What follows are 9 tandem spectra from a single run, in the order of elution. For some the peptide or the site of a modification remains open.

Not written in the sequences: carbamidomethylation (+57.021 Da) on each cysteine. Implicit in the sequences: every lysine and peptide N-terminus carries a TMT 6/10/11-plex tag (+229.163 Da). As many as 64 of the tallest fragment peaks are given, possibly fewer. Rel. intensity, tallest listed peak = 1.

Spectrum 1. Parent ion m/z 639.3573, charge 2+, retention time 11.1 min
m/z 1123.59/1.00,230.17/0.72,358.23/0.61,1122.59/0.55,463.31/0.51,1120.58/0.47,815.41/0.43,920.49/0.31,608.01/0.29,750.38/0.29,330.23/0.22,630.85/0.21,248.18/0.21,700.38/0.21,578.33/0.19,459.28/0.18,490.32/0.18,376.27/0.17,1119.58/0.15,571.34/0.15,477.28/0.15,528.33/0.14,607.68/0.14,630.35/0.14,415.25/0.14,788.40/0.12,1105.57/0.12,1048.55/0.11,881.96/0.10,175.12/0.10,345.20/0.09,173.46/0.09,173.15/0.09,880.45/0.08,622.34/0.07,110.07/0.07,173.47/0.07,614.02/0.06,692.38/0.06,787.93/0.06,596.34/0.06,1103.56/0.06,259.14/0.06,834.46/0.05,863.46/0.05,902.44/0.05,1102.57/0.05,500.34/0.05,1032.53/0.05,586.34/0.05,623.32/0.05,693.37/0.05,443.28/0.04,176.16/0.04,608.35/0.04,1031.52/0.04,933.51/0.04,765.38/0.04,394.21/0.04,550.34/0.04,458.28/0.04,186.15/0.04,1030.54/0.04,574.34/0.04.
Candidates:
- DLQSN[Deamidated]NK (45%)
Precursor neutral mass: 1276.700 Da
Identified fragments:
m/z 1123.59/1.00 unknown,230.17/0.72 cleaved tag,358.23/0.61 unknown,1122.59/0.55 unknown,463.31/0.51 unknown,1120.58/0.47 unknown,815.41/0.43 unknown,920.49/0.31 unknown,608.01/0.29 unknown,750.38/0.29 unknown,330.23/0.22 unknown,630.85/0.21 parent-NH3++,248.18/0.21 unknown,700.38/0.21 unknown,578.33/0.19 unknown,459.28/0.18 unknown,490.32/0.18 y2+,376.27/0.17 y1+,1119.58/0.15 unknown,571.34/0.15 unknown,477.28/0.15 unknown,528.33/0.14 unknown,607.68/0.14 unknown,630.35/0.14 parent-H2O++,415.25/0.14 unknown,788.40/0.12 b5+,1105.57/0.12 unknown,1048.55/0.11 unknown,881.96/0.10 unknown,175.12/0.10 unknown,345.20/0.09 b1+,173.46/0.09 unknown,173.15/0.09 unknown,880.45/0.08 unknown,622.34/0.07 unknown,110.07/0.07 unknown,173.47/0.07 unknown,614.02/0.06 unknown,692.38/0.06 y4+,787.93/0.06 unknown,596.34/0.06 unknown,1103.56/0.06 unknown,259.14/0.06 unknown,834.46/0.05 unknown,863.46/0.05 unknown,902.44/0.05 b6+,1102.57/0.05 unknown,500.34/0.05 unknown,1032.53/0.05 unknown,586.34/0.05 b3+,623.32/0.05 unknown,693.37/0.05 unknown,443.28/0.04 unknown,176.16/0.04 unknown,608.35/0.04 unknown,1031.52/0.04 unknown,933.51/0.04 y6+,765.38/0.04 unknown,394.21/0.04 unknown,550.34/0.04 unknown,458.28/0.04 b2+,186.15/0.04 unknown,1030.54/0.04 unknown,574.34/0.04 unknown.

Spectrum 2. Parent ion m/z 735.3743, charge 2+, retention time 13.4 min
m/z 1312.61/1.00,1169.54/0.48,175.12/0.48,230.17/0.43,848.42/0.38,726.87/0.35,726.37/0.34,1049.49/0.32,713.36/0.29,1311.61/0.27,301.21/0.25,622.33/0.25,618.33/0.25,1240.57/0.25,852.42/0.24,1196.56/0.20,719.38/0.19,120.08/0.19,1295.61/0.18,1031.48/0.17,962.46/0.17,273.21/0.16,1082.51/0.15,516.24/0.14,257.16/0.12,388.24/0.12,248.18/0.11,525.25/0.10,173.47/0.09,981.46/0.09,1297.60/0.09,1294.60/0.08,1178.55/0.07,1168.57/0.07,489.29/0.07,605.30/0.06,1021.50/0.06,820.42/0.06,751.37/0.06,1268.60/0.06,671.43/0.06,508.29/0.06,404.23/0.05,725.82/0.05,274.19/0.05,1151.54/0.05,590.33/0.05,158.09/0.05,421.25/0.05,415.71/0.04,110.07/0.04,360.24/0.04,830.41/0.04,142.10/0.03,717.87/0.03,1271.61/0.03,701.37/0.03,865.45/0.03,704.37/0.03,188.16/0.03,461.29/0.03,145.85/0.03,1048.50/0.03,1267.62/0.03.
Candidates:
- ASTETENSFVR (99%)
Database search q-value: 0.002
Precursor neutral mass: 1468.734 Da
Peptide ends: one end was not made by the enzyme
Identified fragments:
m/z 1312.61/1.00 unknown,1169.54/0.48 y10+,175.12/0.48 y1+,230.17/0.43 cleaved tag,848.42/0.38 b6+,726.87/0.35 parent-H2O++ isotope,726.37/0.34 parent-H2O++,1049.49/0.32 b8+,713.36/0.29 unknown,1311.61/0.27 unknown,301.21/0.25 b1+,622.33/0.25 y5+,618.33/0.25 b4+,1240.57/0.25 unknown,852.42/0.24 y7+,1196.56/0.20 b9+,719.38/0.19 b5+,120.08/0.19 immonium F,1295.61/0.18 unknown,1031.48/0.17 b8-H2O+,962.46/0.17 b7+,273.21/0.16 a1+,1082.51/0.15 y9+,516.24/0.14 unknown,257.16/0.12 y2-NH3+,388.24/0.12 b2+,248.18/0.11 unknown,525.25/0.10 unknown,173.47/0.09 unknown,981.46/0.09 y8+,1297.60/0.09 unknown,1294.60/0.08 unknown,1178.55/0.07 b9-H2O+,1168.57/0.07 a9+,489.29/0.07 b3+,605.30/0.06 y5-NH3+,1021.50/0.06 a8+,820.42/0.06 a6+,751.37/0.06 y6+,1268.60/0.06 unknown,671.43/0.06 unknown,508.29/0.06 y4+,404.23/0.05 y3-NH3+,725.82/0.05 unknown,274.19/0.05 y2+,1151.54/0.05 unknown,590.33/0.05 a4+,158.09/0.05 y1-NH3+,421.25/0.05 y3+,415.71/0.04 unknown,110.07/0.04 unknown,360.24/0.04 a2+,830.41/0.04 b6-H2O+,142.10/0.03 unknown,717.87/0.03 unknown,1271.61/0.03 unknown,701.37/0.03 b5-H2O+,865.45/0.03 unknown,704.37/0.03 unknown,188.16/0.03 unknown,461.29/0.03 a3+,145.85/0.03 unknown,1048.50/0.03 unknown,1267.62/0.03 unknown.

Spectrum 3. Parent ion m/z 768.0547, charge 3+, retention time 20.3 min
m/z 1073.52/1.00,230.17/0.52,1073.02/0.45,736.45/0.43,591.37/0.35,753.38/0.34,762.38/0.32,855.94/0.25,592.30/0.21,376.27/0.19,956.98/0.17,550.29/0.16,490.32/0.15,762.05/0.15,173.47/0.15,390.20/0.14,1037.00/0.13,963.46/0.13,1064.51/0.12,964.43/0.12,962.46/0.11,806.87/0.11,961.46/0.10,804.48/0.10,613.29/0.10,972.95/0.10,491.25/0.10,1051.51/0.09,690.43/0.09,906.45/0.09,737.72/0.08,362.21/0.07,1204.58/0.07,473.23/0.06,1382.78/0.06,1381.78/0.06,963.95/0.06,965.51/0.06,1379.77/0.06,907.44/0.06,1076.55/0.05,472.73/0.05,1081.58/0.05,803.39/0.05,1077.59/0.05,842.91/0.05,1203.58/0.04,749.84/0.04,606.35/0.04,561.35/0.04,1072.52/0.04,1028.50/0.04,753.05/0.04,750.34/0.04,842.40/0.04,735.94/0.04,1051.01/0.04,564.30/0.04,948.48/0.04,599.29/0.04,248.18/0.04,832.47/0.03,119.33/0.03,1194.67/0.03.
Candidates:
- CTTPNTGIEICNVTNK + a sodium ion in place of a proton (+21.982 Da) (site open) (90%)
Precursor neutral mass: 2301.142 Da
Identified fragments:
m/z 1073.52/1.00 unknown,230.17/0.52 cleaved tag,1073.02/0.45 unknown,736.45/0.43 unknown,591.37/0.35 y3+,753.38/0.34 unknown,762.38/0.32 parent-NH3+++,855.94/0.25 y13++,592.30/0.21 b3+,376.27/0.19 y1+,956.98/0.17 y15++,550.29/0.16 unknown,490.32/0.15 y2+,762.05/0.15 parent-H2O+++,173.47/0.15 unknown,390.20/0.14 b1+,1037.00/0.13 unknown,963.46/0.13 b7+ 2nd isotope,1064.51/0.12 unknown,964.43/0.12 unknown,962.46/0.11 b7+ isotope,806.87/0.11 unknown,961.46/0.10 b7+,804.48/0.10 y5+,613.29/0.10 unknown,972.95/0.10 unknown,491.25/0.10 b2+,1051.51/0.09 unknown,690.43/0.09 y4+,906.45/0.09 y14++,737.72/0.08 unknown,362.21/0.07 a1+,1204.58/0.07 unknown,473.23/0.06 unknown,1382.78/0.06 unknown,1381.78/0.06 unknown,963.95/0.06 unknown,965.51/0.06 unknown,1379.77/0.06 unknown,907.44/0.06 unknown,1076.55/0.05 unknown,472.73/0.05 unknown,1081.58/0.05 unknown,803.39/0.05 b5+,1077.59/0.05 y7+,842.91/0.05 unknown,1203.58/0.04 unknown,749.84/0.04 unknown,606.35/0.04 unknown,561.35/0.04 unknown,1072.52/0.04 unknown,1028.50/0.04 unknown,753.05/0.04 unknown,750.34/0.04 unknown,842.40/0.04 unknown,735.94/0.04 unknown,1051.01/0.04 unknown,564.30/0.04 a3+,948.48/0.04 unknown,599.29/0.04 unknown,248.18/0.04 unknown,832.47/0.03 unknown,119.33/0.03 unknown,1194.67/0.03 unknown.

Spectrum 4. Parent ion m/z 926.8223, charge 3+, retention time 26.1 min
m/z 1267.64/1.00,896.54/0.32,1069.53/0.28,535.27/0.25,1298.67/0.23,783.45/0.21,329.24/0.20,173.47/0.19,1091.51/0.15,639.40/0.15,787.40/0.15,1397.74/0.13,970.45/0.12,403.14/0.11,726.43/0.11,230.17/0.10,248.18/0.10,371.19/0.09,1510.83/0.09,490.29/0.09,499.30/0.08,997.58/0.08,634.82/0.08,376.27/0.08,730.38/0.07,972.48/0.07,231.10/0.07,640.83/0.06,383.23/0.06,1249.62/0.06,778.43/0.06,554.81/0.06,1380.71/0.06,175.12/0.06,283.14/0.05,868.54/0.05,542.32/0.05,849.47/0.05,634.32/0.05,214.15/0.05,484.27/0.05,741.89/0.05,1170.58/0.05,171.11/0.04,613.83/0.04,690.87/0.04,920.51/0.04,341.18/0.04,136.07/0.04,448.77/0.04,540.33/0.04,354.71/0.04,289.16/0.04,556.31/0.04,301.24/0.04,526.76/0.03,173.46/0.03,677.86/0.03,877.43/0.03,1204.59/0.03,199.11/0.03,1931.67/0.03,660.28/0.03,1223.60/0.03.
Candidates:
- VPGGVSGLTEGDVIPTPGQGPSSGLGGR selected as M+1 (99%)
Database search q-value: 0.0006
Precursor neutral mass: 2777.445 Da (M+1 peak)
Identified fragments:
m/z 1267.64/1.00 y14+,896.54/0.32 b8+,1069.53/0.28 y12+,535.27/0.25 y12++,1298.67/0.23 b12+,783.45/0.21 b7+,329.24/0.20 b1+,173.47/0.19 unknown,1091.51/0.15 unknown,639.40/0.15 b5+,787.40/0.15 y9+,1397.74/0.13 b13+,970.45/0.12 unknown,403.14/0.11 int. TEGD,726.43/0.11 b6+,230.17/0.10 cleaved tag,248.18/0.10 unknown,371.19/0.09 unknown,1510.83/0.09 b14+,490.29/0.09 unknown,499.30/0.08 unknown,997.58/0.08 b9+,634.82/0.08 y14++ isotope,376.27/0.08 unknown,730.38/0.07 y8+,972.48/0.07 y11+,231.10/0.07 int. TE,640.83/0.06 unknown,383.23/0.06 unknown,1249.62/0.06 y14-H2O+,778.43/0.06 unknown,554.81/0.06 unknown,1380.71/0.06 y15+,175.12/0.06 y1+,283.14/0.05 int. PGQ,868.54/0.05 a8+,542.32/0.05 unknown,849.47/0.05 unknown,634.32/0.05 y14++,214.15/0.05 unknown,484.27/0.05 unknown,741.89/0.05 unknown,1170.58/0.05 y13+,171.11/0.04 int. GL,613.83/0.04 unknown,690.87/0.04 y15++,920.51/0.04 unknown,341.18/0.04 unknown,136.07/0.04 unknown,448.77/0.04 unknown,540.33/0.04 b4+,354.71/0.04 unknown,289.16/0.04 y3+,556.31/0.04 unknown,301.24/0.04 a1+,526.76/0.03 y12-NH3++,173.46/0.03 unknown,677.86/0.03 unknown,877.43/0.03 unknown,1204.59/0.03 unknown,199.11/0.03 int. PT,1931.67/0.03 unknown,660.28/0.03 unknown,1223.60/0.03 unknown.

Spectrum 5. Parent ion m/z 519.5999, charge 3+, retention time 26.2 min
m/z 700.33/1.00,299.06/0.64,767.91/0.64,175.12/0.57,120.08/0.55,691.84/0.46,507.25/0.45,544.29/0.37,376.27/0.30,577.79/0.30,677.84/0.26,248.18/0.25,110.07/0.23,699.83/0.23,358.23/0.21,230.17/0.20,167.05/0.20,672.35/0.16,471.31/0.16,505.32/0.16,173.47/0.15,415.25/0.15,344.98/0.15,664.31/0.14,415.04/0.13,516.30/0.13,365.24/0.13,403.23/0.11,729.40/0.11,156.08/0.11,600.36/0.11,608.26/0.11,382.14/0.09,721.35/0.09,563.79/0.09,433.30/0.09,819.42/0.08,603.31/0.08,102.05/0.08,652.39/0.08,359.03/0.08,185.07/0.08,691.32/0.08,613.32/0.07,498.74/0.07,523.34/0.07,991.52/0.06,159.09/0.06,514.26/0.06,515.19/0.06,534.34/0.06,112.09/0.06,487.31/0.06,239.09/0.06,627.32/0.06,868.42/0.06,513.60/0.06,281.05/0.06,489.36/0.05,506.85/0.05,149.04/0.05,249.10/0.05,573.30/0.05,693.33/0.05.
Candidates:
- GGAEQFIAEVER plus a sodium ion in place of a proton (+21.982 Da), site not determined (90%)
Precursor neutral mass: 1555.778 Da
Identified fragments:
m/z 700.33/1.00 unknown,299.06/0.64 unknown,767.91/0.64 unknown,175.12/0.57 y1+,120.08/0.55 immonium F,691.84/0.46 unknown,507.25/0.45 y8++,544.29/0.37 b4+,376.27/0.30 unknown,577.79/0.30 unknown,677.84/0.26 unknown,248.18/0.25 unknown,110.07/0.23 unknown,699.83/0.23 unknown,358.23/0.21 unknown,230.17/0.20 cleaved tag,167.05/0.20 unknown,672.35/0.16 b5+,471.31/0.16 unknown,505.32/0.16 unknown,173.47/0.15 unknown,415.25/0.15 b3+,344.98/0.15 unknown,664.31/0.14 unknown,415.04/0.13 unknown,516.30/0.13 a4+,365.24/0.13 unknown,403.23/0.11 y3+,729.40/0.11 unknown,156.08/0.11 unknown,600.36/0.11 unknown,608.26/0.11 y5-NH3+,382.14/0.09 unknown,721.35/0.09 y6-NH3+,563.79/0.09 unknown,433.30/0.09 unknown,819.42/0.08 b6+,603.31/0.08 unknown,102.05/0.08 immonium E,652.39/0.08 unknown,359.03/0.08 unknown,185.07/0.08 unknown,691.32/0.08 unknown,613.32/0.07 unknown,498.74/0.07 y8-NH3++,523.34/0.07 unknown,991.52/0.06 unknown,159.09/0.06 unknown,514.26/0.06 unknown,515.19/0.06 unknown,534.34/0.06 unknown,112.09/0.06 immonium R-NH3,487.31/0.06 unknown,239.09/0.06 unknown,627.32/0.06 unknown,868.42/0.06 y7-NH3+,513.60/0.06 parent-H2O+++,281.05/0.06 unknown,489.36/0.05 unknown,506.85/0.05 unknown,149.04/0.05 unknown,249.10/0.05 unknown,573.30/0.05 unknown,693.33/0.05 unknown.

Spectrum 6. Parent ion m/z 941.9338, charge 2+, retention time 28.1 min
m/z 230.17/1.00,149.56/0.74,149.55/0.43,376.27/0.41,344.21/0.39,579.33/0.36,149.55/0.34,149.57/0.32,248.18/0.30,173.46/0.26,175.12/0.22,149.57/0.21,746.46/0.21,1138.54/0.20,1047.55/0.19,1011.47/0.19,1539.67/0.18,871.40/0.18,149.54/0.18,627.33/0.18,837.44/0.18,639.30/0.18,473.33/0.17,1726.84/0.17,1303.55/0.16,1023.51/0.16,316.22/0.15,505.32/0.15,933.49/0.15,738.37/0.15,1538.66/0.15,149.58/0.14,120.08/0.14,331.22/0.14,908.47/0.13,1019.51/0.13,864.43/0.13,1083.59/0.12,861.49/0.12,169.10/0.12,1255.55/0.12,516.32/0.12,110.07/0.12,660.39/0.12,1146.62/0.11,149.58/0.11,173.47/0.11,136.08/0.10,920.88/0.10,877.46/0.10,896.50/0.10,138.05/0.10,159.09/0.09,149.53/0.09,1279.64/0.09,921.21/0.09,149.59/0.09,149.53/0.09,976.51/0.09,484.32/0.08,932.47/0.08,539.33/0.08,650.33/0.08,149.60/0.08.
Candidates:
- NPADEDMWDFGTVR selected as M+1 (65%)
Precursor neutral mass: 1881.853 Da (M+1 peak)
Identified fragments:
m/z 230.17/1.00 cleaved tag,149.56/0.74 unknown,149.55/0.43 unknown,376.27/0.41 unknown,344.21/0.39 b1+,579.33/0.36 y5+,149.55/0.34 unknown,149.57/0.32 unknown,248.18/0.30 unknown,173.46/0.26 unknown,175.12/0.22 y1+,149.57/0.21 unknown,746.46/0.21 unknown,1138.54/0.20 unknown,1047.55/0.19 unknown,1011.47/0.19 y8+,1539.67/0.18 y13+ isotope,871.40/0.18 b6+,149.54/0.18 unknown,627.33/0.18 b4+,837.44/0.18 unknown,639.30/0.18 unknown,473.33/0.17 unknown,1726.84/0.17 unknown,1303.55/0.16 b9+,1023.51/0.16 unknown,316.22/0.15 a1+,505.32/0.15 unknown,933.49/0.15 unknown,738.37/0.15 b5-H2O+,1538.66/0.15 y13+,149.58/0.14 unknown,120.08/0.14 immonium F,331.22/0.14 unknown,908.47/0.13 unknown,1019.51/0.13 unknown,864.43/0.13 unknown,1083.59/0.12 unknown,861.49/0.12 unknown,169.10/0.12 unknown,1255.55/0.12 y10+,516.32/0.12 unknown,110.07/0.12 unknown,660.39/0.12 unknown,1146.62/0.11 unknown,149.58/0.11 unknown,173.47/0.11 unknown,136.08/0.10 unknown,920.88/0.10 unknown,877.46/0.10 unknown,896.50/0.10 unknown,138.05/0.10 unknown,159.09/0.09 immonium W,149.53/0.09 unknown,1279.64/0.09 unknown,921.21/0.09 unknown,149.59/0.09 unknown,149.53/0.09 unknown,976.51/0.09 unknown,484.32/0.08 unknown,932.47/0.08 unknown,539.33/0.08 unknown,650.33/0.08 unknown,149.60/0.08 unknown.

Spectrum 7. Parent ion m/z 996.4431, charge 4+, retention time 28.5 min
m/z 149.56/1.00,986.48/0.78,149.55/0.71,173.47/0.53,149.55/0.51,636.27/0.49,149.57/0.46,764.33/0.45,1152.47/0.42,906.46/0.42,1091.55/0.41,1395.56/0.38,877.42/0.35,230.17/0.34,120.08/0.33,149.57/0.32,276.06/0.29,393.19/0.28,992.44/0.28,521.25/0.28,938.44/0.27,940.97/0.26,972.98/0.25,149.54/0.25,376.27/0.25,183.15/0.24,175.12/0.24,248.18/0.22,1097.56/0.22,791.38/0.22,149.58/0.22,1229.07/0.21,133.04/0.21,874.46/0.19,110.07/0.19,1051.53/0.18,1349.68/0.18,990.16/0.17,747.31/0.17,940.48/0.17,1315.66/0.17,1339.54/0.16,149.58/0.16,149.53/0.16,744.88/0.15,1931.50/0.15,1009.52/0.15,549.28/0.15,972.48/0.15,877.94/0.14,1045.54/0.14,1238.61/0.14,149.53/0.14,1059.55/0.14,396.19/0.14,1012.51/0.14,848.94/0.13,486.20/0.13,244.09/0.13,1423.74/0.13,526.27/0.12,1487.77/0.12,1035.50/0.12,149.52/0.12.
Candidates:
- EGVM[Oxidation]EFLLANHPLDCPICDQGGECDLQDQSMR selected as M+3 (90%)
- EGVM[Oxidation]EFLLANHPLDCPICDQ[Deamidated]GGECDLQDQSMR selected as M+2 (10%)
A deamidated peptide is hard to tell from a heavier isotope of the unmodified one.
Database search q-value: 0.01
Precursor neutral mass: 3981.743 Da (M+3 peak)
Identified fragments under the best match:
m/z 149.56/1.00 unknown,986.48/0.78 b15++,149.55/0.71 unknown,173.47/0.53 unknown,149.55/0.51 unknown,636.27/0.49 y5+,149.57/0.46 unknown,764.33/0.45 y6+,1152.47/0.42 y9+,906.46/0.42 b14++,1091.55/0.41 b17++,1395.56/0.38 y12+,877.42/0.35 y7+,230.17/0.34 cleaved tag,120.08/0.33 immonium F,149.57/0.32 unknown,276.06/0.29 unknown,393.19/0.28 y3+,992.44/0.28 y8+,521.25/0.28 y4+,938.44/0.27 b6+,940.97/0.26 unknown,972.98/0.25 unknown,149.54/0.25 unknown,376.27/0.25 unknown,183.15/0.24 unknown,175.12/0.24 y1+,248.18/0.22 unknown,1097.56/0.22 unknown,791.38/0.22 b5+,149.58/0.22 unknown,1229.07/0.21 b19++,133.04/0.21 immonium C(cam),874.46/0.19 unknown,110.07/0.19 immonium H,1051.53/0.18 b7+,1349.68/0.18 b10+,990.16/0.17 unknown,747.31/0.17 y6-NH3+,940.48/0.17 unknown,1315.66/0.17 unknown,1339.54/0.16 unknown,149.58/0.16 unknown,149.53/0.16 unknown,744.88/0.15 unknown,1931.50/0.15 unknown,1009.52/0.15 unknown,549.28/0.15 unknown,972.48/0.15 unknown,877.94/0.14 unknown,1045.54/0.14 unknown,1238.61/0.14 unknown,149.53/0.14 unknown,1059.55/0.14 unknown,396.19/0.14 unknown,1012.51/0.14 unknown,848.94/0.13 b13++,486.20/0.13 int. PLDC,244.09/0.13 int. GGE,1423.74/0.13 unknown,526.27/0.12 unknown,1487.77/0.12 unknown,1035.50/0.12 unknown,149.52/0.12 unknown.

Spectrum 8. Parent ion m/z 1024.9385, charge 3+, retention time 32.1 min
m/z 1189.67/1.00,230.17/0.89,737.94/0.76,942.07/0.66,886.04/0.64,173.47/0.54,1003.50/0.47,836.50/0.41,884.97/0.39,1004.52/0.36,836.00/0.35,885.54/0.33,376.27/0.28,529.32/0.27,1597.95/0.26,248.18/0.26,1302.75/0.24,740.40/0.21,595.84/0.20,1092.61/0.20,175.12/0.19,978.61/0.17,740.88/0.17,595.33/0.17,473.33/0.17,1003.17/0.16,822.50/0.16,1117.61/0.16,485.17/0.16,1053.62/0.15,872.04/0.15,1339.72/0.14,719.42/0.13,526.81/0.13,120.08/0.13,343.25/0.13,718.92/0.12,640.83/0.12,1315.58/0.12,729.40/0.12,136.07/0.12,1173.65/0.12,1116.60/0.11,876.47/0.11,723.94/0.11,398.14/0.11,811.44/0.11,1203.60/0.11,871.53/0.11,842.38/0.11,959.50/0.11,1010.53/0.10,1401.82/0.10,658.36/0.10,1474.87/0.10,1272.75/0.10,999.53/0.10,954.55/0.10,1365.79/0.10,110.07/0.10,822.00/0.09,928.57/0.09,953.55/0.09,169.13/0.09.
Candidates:
- LADEAFQIKPVVLPPALAPAPVSNR selected as M+1 (99%)
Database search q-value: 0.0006
Precursor neutral mass: 3071.794 Da (M+1 peak)
Identified fragments:
m/z 1189.67/1.00 y12+,230.17/0.89 cleaved tag,737.94/0.76 b9++,942.07/0.66 b13++,886.04/0.64 b12++ isotope,173.47/0.54 unknown,1003.50/0.47 unknown,836.50/0.41 b11++ isotope,884.97/0.39 unknown,1004.52/0.36 b7+,836.00/0.35 b11++,885.54/0.33 b12++,376.27/0.28 unknown,529.32/0.27 b3+,1597.95/0.26 y16+,248.18/0.26 unknown,1302.75/0.24 y13+,740.40/0.21 y7+,595.84/0.20 y12++ isotope,1092.61/0.20 y11+,175.12/0.19 y1+,978.61/0.17 unknown,740.88/0.17 unknown,595.33/0.17 y12++,473.33/0.17 unknown,1003.17/0.16 unknown,822.50/0.16 unknown,1117.61/0.16 b8+,485.17/0.16 unknown,1053.62/0.15 unknown,872.04/0.15 unknown,1339.72/0.14 unknown,719.42/0.13 unknown,526.81/0.13 unknown,120.08/0.13 immonium F,343.25/0.13 b1+,718.92/0.12 unknown,640.83/0.12 unknown,1315.58/0.12 unknown,729.40/0.12 b5+,136.07/0.12 unknown,1173.65/0.12 unknown,1116.60/0.11 unknown,876.47/0.11 b6+,723.94/0.11 unknown,398.14/0.11 unknown,811.44/0.11 y8+,1203.60/0.11 unknown,871.53/0.11 unknown,842.38/0.11 unknown,959.50/0.11 unknown,1010.53/0.10 unknown,1401.82/0.10 y14+,658.36/0.10 b4+,1474.87/0.10 b9+,1272.75/0.10 unknown,999.53/0.10 unknown,954.55/0.10 unknown,1365.79/0.10 unknown,110.07/0.10 unknown,822.00/0.09 unknown,928.57/0.09 unknown,953.55/0.09 unknown,169.13/0.09 unknown.

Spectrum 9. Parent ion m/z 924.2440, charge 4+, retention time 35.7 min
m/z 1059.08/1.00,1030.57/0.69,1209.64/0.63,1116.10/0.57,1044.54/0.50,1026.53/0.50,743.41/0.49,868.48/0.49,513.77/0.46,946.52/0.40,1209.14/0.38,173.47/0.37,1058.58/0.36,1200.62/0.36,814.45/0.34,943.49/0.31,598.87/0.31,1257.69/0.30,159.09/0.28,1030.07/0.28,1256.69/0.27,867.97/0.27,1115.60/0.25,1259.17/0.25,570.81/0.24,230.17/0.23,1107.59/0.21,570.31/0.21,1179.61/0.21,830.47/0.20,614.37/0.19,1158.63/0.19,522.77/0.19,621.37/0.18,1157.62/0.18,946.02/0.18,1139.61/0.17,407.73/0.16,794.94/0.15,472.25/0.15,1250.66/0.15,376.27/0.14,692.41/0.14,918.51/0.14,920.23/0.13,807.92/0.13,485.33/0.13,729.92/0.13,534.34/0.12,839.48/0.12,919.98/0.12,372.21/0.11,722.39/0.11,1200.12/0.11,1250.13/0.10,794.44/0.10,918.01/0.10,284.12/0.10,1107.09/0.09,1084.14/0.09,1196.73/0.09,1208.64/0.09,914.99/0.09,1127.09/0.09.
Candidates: unidentified
Precursor neutral mass: 3692.947 Da

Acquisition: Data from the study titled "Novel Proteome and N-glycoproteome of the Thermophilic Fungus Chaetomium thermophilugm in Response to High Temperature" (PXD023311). Origin (species): Thermochaetoides thermophila. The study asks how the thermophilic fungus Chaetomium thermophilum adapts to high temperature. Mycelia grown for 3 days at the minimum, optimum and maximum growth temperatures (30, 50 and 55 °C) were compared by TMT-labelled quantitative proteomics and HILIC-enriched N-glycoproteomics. Sample conditions: strain: CGMCC 3.17990; material: mycelium; medium: CCM medium; time: 3 days growth; temperature: 30, 50 and 55 °C mixed in one TMT set; fraction: 6. Enzymatic digestion was performed using trypsin. MS instrument: Q Exactive Plus | fragmentation: HCD.